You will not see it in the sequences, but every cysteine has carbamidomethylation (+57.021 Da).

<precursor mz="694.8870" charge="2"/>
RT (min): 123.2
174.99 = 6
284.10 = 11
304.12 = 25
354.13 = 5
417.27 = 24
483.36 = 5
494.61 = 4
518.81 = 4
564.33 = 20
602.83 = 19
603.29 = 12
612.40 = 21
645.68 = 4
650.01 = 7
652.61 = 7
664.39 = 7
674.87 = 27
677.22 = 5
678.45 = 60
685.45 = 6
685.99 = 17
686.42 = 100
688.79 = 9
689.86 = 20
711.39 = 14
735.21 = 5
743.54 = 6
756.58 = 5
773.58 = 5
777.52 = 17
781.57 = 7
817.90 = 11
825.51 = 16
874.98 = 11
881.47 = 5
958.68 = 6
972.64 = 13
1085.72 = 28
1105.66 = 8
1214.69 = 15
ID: AIVAQEVNFLER
How sure: 0.99
Modifications: none
Calculated monoisotopic mass: 1387.7460 Da
Precursor mass error: +9.7 ppm
Matched intensity: 53%
Backbone bonds with an ion: 9 of 11
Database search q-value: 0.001
Precursor neutral mass: 1387.759 Da
Ion assignments: [(284.10, "b3"), (304.12, "y2"), (417.27, "y3"), (483.36, "b5"), (564.33, "y4"), (602.83, "y10^2"), (612.40, "b6"), (678.45, "y5"), (685.99, "parent-18^2"), (711.39, "b7"), (777.52, "y6"), (825.51, "b8"), (972.64, "b9"), (1085.72, "b10"), (1105.66, "y9"), (1214.69, "b11")]

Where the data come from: Sample: Desulfosarcina variabilis str. Montpellier. The sample: strain: 3be13; material: cell pellet. Proteins were cut into peptides with trypsin. These spectra were measured on Bruker Daltonics amaZon series. Expect fragment mass errors of up to 0.5 m/z.